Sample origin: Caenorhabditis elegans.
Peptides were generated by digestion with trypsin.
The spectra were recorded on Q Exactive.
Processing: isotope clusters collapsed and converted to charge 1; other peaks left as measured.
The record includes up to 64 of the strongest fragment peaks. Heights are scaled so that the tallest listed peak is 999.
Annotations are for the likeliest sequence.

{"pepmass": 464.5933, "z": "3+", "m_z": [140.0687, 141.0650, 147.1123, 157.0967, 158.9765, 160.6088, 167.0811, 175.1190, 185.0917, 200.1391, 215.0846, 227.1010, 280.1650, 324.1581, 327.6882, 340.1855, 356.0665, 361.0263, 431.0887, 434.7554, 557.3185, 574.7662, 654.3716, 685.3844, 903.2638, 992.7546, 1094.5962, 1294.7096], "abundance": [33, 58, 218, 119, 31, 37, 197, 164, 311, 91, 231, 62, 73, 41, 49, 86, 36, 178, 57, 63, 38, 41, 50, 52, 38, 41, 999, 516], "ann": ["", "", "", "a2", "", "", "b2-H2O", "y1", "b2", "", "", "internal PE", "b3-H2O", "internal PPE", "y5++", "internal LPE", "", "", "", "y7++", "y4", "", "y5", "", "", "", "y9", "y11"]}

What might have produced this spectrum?
PSLPELTPPERR (confident)

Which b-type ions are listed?
b2.

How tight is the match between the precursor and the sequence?
m/z (calc) = 464.5929; error = +0.9 ppm.

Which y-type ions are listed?
y1, y4, y5, y7, y9 and y11.

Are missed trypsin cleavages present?
Missed sites: 1, after R11.